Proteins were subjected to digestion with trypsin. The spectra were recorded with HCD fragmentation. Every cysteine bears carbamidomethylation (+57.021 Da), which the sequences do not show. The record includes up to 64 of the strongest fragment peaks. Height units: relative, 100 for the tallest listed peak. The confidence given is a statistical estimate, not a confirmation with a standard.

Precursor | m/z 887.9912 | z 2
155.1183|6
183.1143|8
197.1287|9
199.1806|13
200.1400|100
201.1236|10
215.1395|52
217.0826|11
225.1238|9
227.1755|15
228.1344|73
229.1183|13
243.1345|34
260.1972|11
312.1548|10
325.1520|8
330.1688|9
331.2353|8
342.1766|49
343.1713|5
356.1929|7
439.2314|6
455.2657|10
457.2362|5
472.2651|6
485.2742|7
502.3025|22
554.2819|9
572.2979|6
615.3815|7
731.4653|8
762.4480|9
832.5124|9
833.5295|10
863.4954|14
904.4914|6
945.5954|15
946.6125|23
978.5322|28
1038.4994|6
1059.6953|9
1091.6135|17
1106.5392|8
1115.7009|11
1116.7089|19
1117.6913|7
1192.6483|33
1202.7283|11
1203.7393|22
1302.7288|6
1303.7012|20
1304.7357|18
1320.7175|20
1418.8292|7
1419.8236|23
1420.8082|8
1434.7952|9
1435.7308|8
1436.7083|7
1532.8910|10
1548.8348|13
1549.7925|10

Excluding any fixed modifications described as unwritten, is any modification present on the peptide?
No, none.

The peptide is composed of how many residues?
15 residues long.

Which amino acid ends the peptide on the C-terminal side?
Lysine, K.

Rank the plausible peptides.
1. NINIQTIDTFINQLK | confident, 99%

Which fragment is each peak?
260.1972 y2
502.3025 y4
615.3815 y5
762.4480 y6
863.4954 y7
978.5322 y8
1091.6135 y9
1192.6483 y10
1320.7175 y11
228.1344 b2
342.1766 b3
455.2657 b4
485.2742 y4-NH3
1302.7288 y11-H2O
1303.7012 y11-NH3
325.1520 b3-NH3
200.1400 a2
197.1287 internal TI-H2O
201.1236 internal ID-CO
215.1395 internal TI
217.0826 internal DT
229.1183 internal ID
312.1548 internal TID-H2O
330.1688 internal TID
356.1929 internal NIQ
Apparently also in the isolation window: EIIDTSGILTSSLLALK (2+), giving b2 243.1345, y3 331.2353, y7 731.4653, y8 832.5124, y9 945.5954, y11 1115.7009